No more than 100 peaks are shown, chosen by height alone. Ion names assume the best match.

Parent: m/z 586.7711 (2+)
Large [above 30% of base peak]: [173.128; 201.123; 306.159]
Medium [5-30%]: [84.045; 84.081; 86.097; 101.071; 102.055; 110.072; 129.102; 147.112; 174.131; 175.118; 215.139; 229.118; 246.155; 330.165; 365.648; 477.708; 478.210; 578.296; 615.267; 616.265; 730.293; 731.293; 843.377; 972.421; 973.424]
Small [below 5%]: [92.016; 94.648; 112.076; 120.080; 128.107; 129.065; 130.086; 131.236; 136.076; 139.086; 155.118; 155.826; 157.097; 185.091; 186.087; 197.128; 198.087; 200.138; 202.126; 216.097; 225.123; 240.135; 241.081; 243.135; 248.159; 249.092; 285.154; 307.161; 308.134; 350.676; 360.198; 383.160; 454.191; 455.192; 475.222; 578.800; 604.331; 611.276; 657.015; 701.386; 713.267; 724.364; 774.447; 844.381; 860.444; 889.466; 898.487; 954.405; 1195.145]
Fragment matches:
* 175.12 = y_1+ +R
* 306.16 = y_2+ +M
* 615.27 = y_5+ +GHD
* 308.13 = y_5++
* 730.29 = y_6+ +N[Deamidated]
* 365.65 = y_6++
* 843.38 = y_7+ +L
* 972.42 = y_8+ +E
* 201.12 = b_2+ +TV
* 330.17 = b_3+ +E
* 713.27 = y_6-NH3+
* 954.41 = y_8-H2O+
* 477.71 = y_8-H2O++
* 173.13 = a_2+
* 215.14 = internal-EL-CO
* 225.12 = internal-EL-H2O
* 229.12 = internal-VE
* 243.14 = internal-EL
* 84.05 = immonium E-H2O
* 86.10 = immonium L/I
* 102.06 = immonium E
* 110.07 = immonium H
* 174.13 = a_2+ M+1
* 202.13 = b_2+ M+1
* 307.16 = y_2+ M+1
* 478.21 = y_8-H2O++ M+1
* 616.27 = y_5+ M+1
* 731.29 = y_6+ M+1
* 844.38 = y_7+ M+1
* 973.42 = y_8+ M+1
First choice: TVELN[Deamidated]GHDMR
Posterior probability: 0.99
Chemical formula: C47H77N15O18S
Theoretical neutral mass: 1171.5292 Da
Mass error: -1.3 ppm
Bond coverage: 6 of 9
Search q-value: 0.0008
Species: Diaphorina citri
Residues whose order the peaks leave open: T1-V2, G6-D8

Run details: Species: Diaphorina citri. The sample was digested using trypsin. Note that the instrument was Q Exactive.